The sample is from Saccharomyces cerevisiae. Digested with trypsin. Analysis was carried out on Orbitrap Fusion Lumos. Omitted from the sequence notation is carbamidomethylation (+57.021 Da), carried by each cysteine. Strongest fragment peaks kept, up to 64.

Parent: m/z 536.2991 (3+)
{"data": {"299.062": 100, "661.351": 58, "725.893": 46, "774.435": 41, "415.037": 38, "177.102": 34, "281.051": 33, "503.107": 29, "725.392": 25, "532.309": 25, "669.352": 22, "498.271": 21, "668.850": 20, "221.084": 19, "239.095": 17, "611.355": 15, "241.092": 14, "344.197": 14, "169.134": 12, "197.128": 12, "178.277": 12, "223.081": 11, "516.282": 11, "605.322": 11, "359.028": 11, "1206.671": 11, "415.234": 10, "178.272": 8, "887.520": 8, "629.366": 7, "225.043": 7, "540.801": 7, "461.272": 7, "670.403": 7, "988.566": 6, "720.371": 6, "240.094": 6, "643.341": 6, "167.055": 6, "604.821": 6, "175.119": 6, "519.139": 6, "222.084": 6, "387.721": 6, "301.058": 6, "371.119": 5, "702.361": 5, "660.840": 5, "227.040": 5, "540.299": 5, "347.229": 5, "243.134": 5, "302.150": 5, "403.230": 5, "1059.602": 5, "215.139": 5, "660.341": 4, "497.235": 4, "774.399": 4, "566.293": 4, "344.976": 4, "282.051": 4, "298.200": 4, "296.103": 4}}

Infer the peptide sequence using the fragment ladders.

Precursor m/z = 536.2991, charge = 3+, neutral mass = 1605.875 Da.

For the y series, read from the C-terminus and start from water plus a proton (19.018):
y? 347.229: +328.211 = an unread stretch
y? 461.272: +114.043 = N
y? 532.309: +71.037 = A
y? 661.351: +129.042 = E
y? 774.435: +113.084 = L/I
y? 887.520: +113.085 = L/I
y? 988.566: +101.046 = T
y? 1059.602: +71.036 = A
y? 1206.671: +147.069 = F
Going from the last y ion to the whole peptide (MH+): 400.21 = an unread stretch

b series from the N-terminal end, starting value H+ (1.007):
b? 302.150: +301.143 = an unread stretch
b? 720.371: +418.221 = an unread stretch

Given the precursor mass, the b ion at 302.150 and the y ion at 1206.671 break bonds that are 99.07 apart: V

So far the sequence reads [301.143]VFATLLEAN[328.211], with masses in place of the unread parts. Each L may be isoleucine.

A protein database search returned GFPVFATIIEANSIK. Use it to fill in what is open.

The gap of 301.143 is GFP, calculated 301.143.
The gap of 328.211 is SIK, calculated 328.211.
Its calculated mass is 1605.877 Da, and the precursor gives 1605.875.

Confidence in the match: 99%
Explained peaks: 177.102 a2, 302.150 b3, 344.197 int. FPV, 347.229 y3, 387.721 y7²⁺, 415.234 int. PVFA, 461.272 y4, 516.282 int. PVFAT, 532.309 y5, 629.366 int. PVFATI, 643.341 y6-H2O, 661.351 y6, 702.361 b7-H2O, 720.371 b7, 774.435 y7, 887.520 y8, 988.566 y9, 1059.602 y10, 1206.671 y11